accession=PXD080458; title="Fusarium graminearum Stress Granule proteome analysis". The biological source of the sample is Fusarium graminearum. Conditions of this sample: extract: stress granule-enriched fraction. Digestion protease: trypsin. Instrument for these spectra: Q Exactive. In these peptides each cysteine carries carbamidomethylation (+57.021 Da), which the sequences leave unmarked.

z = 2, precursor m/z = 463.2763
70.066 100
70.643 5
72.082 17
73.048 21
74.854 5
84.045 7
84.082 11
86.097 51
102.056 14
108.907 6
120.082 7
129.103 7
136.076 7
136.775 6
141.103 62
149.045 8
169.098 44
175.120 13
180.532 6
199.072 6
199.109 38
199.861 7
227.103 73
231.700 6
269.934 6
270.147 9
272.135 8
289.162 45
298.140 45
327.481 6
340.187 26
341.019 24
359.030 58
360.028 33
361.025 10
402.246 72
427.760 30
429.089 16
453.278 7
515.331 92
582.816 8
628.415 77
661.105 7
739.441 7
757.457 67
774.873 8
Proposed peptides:
* APEILLGGR: 99%
PTMs: none
Precursor mass error: -1.3 ppm
Bond coverage: 7 of 8
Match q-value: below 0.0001
Precursor neutral mass: 924.538 Da
Residues the ladder does not order: none
Peak annotations:
| m/z | ion |
|---|---|
| 70.066 | immonium P |
| 84.045 | immonium E-H2O |
| 86.097 | immonium L/I |
| 102.056 | immonium E |
| 141.103 | a2 |
| 169.098 | b2 |
| 175.120 | y1 |
| 199.109 | internal-PE-CO |
| 227.103 | internal-PE |
| 270.147 | a3 |
| 272.135 | y3-NH3 |
| 289.162 | y3 |
| 298.140 | b3 |
| 340.187 | internal-PEI |
| 402.246 | y4 |
| 427.760 | y8++ |
| 515.331 | y5 |
| 628.415 | y6 |
| 739.441 | y7-H2O |
| 757.457 | y7 |